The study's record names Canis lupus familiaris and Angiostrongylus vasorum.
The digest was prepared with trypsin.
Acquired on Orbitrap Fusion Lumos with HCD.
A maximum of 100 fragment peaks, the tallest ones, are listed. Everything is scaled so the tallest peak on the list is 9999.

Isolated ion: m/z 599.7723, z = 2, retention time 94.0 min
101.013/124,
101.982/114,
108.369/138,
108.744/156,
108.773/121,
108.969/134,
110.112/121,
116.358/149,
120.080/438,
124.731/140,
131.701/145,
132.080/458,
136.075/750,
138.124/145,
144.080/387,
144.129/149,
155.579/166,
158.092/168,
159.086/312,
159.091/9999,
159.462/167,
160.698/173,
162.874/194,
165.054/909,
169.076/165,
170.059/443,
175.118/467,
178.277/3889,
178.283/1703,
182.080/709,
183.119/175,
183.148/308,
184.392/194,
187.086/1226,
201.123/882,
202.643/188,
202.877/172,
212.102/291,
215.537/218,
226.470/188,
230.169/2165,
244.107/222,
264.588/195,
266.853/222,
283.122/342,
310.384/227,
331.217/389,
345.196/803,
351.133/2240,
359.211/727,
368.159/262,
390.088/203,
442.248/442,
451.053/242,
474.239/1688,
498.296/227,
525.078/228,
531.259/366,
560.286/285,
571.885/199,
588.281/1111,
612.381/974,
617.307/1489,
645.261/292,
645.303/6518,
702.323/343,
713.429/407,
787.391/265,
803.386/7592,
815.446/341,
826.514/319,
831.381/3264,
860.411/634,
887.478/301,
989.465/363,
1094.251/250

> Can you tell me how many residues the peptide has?
8 residues.

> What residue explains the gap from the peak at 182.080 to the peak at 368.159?
The separation is 186.079, consistent with tryptophan (W) at residue mass 186.079.

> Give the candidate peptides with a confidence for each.
[TMT6plex]-EDGGGWWY (99%)

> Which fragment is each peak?
- y1+, 182.080
- y2+, 368.159
- b1+, 359.211
- b2+, 474.239
- b3+, 531.259
- b4+, 588.281
- b5+, 645.303
- b6+, 831.381
- a1+, 331.217
- a4+, 560.286
- a5+, 617.307
- a6+, 803.386
- GW internal, 244.107
- imm. Y, 136.075
- imm. W, 159.091
- cleaved tag, 230.169

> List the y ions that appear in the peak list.
y1 and y2.

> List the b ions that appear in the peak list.
b1, b2, b3, b4, b5 and b6.

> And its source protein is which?
Fibrinogen beta chain (FGB, A0A8C0SGZ1, Canis lupus), residues 431 to 438.